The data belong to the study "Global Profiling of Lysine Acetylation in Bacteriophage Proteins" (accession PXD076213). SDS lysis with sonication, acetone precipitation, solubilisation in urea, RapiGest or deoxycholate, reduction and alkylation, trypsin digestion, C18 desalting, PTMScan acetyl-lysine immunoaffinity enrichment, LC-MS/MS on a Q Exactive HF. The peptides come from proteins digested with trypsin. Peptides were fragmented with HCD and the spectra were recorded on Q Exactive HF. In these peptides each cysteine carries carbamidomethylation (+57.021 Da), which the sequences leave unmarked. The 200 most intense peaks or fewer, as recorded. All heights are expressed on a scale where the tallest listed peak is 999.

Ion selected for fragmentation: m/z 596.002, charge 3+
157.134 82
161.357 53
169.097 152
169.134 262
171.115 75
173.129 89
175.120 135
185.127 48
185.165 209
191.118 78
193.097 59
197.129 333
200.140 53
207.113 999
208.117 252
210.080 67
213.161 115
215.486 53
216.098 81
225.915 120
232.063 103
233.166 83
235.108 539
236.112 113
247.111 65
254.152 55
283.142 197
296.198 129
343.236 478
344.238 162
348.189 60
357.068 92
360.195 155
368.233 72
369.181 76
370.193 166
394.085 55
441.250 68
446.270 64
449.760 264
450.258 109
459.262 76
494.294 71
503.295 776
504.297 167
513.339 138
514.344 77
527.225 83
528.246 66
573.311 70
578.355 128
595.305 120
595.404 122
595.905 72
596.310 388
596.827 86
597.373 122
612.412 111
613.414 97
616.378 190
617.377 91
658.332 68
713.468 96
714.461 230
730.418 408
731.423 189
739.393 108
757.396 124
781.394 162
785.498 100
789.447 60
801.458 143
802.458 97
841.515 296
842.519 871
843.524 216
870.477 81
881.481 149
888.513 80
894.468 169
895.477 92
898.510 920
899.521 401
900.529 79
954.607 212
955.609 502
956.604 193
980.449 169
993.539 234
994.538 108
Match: IVM[Oxidation]VNTTLPANIGSALR
Chance of being right: 99%
PTMs: oxidation on M3
Monoisotopic mass: 1784.9819 Da
Bond coverage: 11 of 16
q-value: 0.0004
Order taken from the database: I1-V2, T6-L8, S14-L16
Ions assigned:
175.120,y1
446.270,y4
503.295,y5
616.378,y6
730.418,y7
801.458,y8
898.510,y9
449.760,y9++
213.161,b2
360.195,b3
459.262,b4
573.311,b5
881.481,y9-NH3
296.198,b3-CH4SO
441.250,b4-H2O
757.396,b7-H2O
870.477,b8-H2O
185.165,a2
216.098,int. GSA
283.142,int. PAN
450.258,y9++ isotope
504.297,y5 isotope
617.377,y6 isotope
731.423,y7 isotope
802.458,y8 isotope
899.521,y9 isotope
900.529,y9 2nd isotope
Likely interfering peptide: SFLGATVGLPVK [z=2] - b2 235.108, y3 343.236, y5 513.339, y6 612.412, y9 841.515